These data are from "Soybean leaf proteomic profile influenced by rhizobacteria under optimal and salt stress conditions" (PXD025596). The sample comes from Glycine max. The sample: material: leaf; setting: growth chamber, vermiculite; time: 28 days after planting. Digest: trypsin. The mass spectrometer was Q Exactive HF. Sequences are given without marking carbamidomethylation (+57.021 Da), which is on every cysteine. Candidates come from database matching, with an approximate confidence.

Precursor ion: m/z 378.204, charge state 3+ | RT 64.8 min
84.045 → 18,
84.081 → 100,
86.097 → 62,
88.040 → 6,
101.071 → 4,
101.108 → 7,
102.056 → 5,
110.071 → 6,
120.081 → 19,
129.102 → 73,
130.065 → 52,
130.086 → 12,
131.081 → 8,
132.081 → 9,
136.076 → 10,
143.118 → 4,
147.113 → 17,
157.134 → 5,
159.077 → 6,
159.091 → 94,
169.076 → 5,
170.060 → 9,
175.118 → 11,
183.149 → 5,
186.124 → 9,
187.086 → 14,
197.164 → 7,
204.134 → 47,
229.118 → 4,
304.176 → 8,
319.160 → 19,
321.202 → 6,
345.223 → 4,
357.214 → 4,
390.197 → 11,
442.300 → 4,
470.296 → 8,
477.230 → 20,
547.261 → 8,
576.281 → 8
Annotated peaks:
147.113: y1
204.134: y2
319.160: y3
390.197: y4
477.230: y5
357.214: b3
470.296: b4
129.102: y1-H2O
130.086: y1-NH3
186.124: y2-H2O
187.086: y4-NH3 2+
101.108: a1
442.300: a4
131.081: SA-CO internal
159.077: SA internal
229.118: VE internal
84.045: E-H2O immonium
84.081: K-NH3 immonium
86.097: L/I immonium
88.040: D immonium
102.056: E immonium
159.091: W immonium
First choice: KVELWSADGK (confidence 99%)
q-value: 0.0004